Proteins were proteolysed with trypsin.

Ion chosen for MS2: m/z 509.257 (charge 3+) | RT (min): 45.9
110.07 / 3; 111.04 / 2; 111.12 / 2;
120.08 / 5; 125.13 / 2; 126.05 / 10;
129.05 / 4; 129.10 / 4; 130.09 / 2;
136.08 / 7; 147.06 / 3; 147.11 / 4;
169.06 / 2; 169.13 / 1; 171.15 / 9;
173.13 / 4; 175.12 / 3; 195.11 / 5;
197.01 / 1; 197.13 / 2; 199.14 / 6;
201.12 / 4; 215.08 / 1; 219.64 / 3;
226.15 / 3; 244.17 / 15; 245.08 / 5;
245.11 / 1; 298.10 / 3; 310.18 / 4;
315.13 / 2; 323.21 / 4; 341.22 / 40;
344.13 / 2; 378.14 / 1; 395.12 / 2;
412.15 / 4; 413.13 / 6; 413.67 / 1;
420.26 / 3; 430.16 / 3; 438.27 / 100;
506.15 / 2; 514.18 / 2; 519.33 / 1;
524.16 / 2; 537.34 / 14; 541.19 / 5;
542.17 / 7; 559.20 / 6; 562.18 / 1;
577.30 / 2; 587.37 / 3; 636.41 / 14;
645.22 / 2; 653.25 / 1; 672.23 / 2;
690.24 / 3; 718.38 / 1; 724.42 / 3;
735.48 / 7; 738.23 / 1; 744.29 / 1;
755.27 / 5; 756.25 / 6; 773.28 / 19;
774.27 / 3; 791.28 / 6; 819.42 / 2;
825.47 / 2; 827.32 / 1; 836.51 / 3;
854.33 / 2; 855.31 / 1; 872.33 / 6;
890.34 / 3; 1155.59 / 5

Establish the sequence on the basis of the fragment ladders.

The uncharged mass of the precursor at m/z 509.257 (3+) is 1524.749 Da.

y series from the C-terminal end, starting value H2O + H+ (19.018):
y1 147.11: +128.09 = K
y2 244.17: +97.06 = P
y3 341.22: +97.05 = P
y4 438.27: +97.05 = P
y5 537.34: +99.07 = V
y6 636.41: +99.07 = V
y7 735.48: +99.07 = V
y8 836.51: +101.03 = T
Step from the last y ion to MH+: 689.25 = residues left unassigned

b-ion series, N-terminus onward, starting at 1.007 (a proton):
b(n) 315.13: +314.12 = maybe Q + W; order not shown
b(n) 430.16: +115.03 = D
b(n) 559.20: +129.04 = E
b(n) 690.24: +131.04 = M
b(n) 791.28: +101.04 = T
b(n) 890.34: +99.06 = V

Partial sequence: <gap 314.12>DEMTVVVPPPK.

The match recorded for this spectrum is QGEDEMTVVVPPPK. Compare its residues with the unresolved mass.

QGE accounts for the 314.12 gap (calc. 314.123).
Calculated mass 1524.749 Da; observed 1524.749 Da.

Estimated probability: 0.99
Annotated peaks:
129.10: y1-H2O
130.09: y1-NH3
147.11: y1
169.06: b2-NH3
169.13: int. VP-CO
171.15: int. VV-CO
173.13: int. TV-CO
195.11: int. PP
197.13: int. VP
199.14: int. VV
201.12: int. TV
219.64: y4++
226.15: y2-H2O
244.17: y2
245.08: int. ED
298.10: b3-NH3
315.13: b3
323.21: y3-H2O
341.22: y3
412.15: b4-H2O
413.13: b4-NH3
420.26: y4-H2O
430.16: b4
438.27: y4
537.34: y5
541.19: b5-H2O
542.17: b5-NH3
559.20: b5
636.41: y6
672.23: b6-H2O
690.24: b6
735.48: y7
773.28: b7-H2O
791.28: b7
836.51: y8
872.33: b8-H2O
890.34: b8